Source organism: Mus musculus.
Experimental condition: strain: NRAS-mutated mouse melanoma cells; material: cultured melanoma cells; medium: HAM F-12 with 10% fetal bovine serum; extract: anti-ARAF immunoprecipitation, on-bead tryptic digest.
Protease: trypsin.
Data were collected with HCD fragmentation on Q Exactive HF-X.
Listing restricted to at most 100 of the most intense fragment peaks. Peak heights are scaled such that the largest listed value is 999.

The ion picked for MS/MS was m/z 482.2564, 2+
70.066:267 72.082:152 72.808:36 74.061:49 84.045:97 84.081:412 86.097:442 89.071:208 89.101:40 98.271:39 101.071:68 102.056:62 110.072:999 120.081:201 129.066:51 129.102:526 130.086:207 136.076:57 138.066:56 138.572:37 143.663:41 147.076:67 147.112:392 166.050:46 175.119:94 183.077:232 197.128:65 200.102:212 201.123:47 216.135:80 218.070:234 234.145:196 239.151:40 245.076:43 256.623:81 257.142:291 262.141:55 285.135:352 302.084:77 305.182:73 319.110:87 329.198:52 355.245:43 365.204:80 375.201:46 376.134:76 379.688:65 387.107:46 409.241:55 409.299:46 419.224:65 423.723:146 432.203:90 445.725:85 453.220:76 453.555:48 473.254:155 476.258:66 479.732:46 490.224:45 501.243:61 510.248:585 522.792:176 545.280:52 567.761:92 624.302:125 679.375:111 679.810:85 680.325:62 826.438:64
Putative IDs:
#1 HFFLNASK | confident
PTMs: none
Formula: C46H66N12O11
Precursor error: +0.9 ppm
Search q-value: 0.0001
Neutral mass: 962.498 Da
Stretches of unproven order: none
Fragment matches:
y1: 147.11
y2: 234.15
y3: 305.18
y4: 419.22
y6: 679.38
y7: 826.44
b2: 285.14
b3: 432.20
b4: 545.28
y1-H2O: 129.10
y1-NH3: 130.09
y2-H2O: 216.14
a2: 257.14
prec-H2O^2: 473.25
FLN internal: 375.20
imm(K-NH3): 84.08
imm(L/I): 86.10
imm(H): 110.07
imm(F): 120.08